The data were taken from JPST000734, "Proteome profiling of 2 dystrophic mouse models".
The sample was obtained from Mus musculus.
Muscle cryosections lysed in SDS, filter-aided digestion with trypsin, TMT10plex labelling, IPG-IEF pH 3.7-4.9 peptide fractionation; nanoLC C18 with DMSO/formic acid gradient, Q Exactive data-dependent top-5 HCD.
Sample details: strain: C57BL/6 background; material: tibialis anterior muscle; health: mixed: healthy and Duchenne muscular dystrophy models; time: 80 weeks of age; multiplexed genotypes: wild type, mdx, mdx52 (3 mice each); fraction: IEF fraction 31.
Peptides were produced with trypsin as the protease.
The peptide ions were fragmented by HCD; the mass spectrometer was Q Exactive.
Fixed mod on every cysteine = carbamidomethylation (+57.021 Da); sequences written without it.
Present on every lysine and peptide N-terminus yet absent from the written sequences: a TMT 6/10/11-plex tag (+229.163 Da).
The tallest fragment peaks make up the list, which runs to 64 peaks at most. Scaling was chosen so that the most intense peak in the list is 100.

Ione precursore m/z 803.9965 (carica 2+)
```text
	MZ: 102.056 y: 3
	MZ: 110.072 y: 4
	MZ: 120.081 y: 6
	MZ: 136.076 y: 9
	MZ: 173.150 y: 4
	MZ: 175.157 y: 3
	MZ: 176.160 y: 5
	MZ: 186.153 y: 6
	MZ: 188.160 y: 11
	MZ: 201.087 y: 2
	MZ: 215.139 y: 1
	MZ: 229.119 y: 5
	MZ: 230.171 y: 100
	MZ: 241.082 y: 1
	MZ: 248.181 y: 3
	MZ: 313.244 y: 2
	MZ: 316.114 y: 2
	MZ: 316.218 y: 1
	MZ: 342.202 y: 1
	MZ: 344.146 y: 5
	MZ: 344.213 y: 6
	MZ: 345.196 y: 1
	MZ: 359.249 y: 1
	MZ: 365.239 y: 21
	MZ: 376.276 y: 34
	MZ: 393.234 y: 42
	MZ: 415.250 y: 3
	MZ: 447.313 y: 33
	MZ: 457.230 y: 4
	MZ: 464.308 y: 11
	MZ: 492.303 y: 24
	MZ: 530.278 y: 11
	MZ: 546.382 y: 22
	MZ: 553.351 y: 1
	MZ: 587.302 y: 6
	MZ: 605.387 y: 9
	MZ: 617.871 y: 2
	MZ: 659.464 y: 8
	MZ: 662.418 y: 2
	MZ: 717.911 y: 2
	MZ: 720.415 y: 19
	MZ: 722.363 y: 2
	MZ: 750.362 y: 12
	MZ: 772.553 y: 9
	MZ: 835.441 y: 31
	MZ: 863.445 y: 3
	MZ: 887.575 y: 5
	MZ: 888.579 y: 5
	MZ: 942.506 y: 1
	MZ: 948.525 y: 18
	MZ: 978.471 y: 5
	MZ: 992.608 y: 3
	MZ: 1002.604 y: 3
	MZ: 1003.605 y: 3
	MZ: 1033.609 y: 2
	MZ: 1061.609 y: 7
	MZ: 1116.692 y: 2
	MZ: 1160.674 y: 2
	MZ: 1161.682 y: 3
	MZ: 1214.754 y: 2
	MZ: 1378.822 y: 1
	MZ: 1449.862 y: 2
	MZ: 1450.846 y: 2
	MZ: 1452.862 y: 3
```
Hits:
* YVLDDLIVAK 99%
Calculated mass: 1605.9747 Da; Backbone bonds with an ion: 9 of 9; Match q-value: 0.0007; Protein: Exocyst complex component 3 (Exoc3, Q6KAR6); Organism: Mus musculus; Neutral mass: 1605.978 Da
Assigned peaks:
m/z 136.076: Imm-Y
m/z 229.119: internal LD
m/z 230.171: tag ion
m/z 342.202: internal DLI
m/z 344.146: internal LDD
m/z 359.249: y1-NH3
m/z 365.239: a1
m/z 376.276: y1
m/z 393.234: b1
m/z 447.313: y2
m/z 457.230: internal LDDL
m/z 464.308: a2
m/z 492.303: b2
m/z 546.382: y3
m/z 605.387: b3
m/z 659.464: y4
m/z 720.415: b4
m/z 772.553: y5
m/z 835.441: b5
m/z 887.575: y6
m/z 888.579: y6 iso1
m/z 948.525: b6
m/z 1002.604: y7
m/z 1003.605: y7 iso1
m/z 1033.609: a7
m/z 1061.609: b7
m/z 1160.674: b8
m/z 1214.754: y9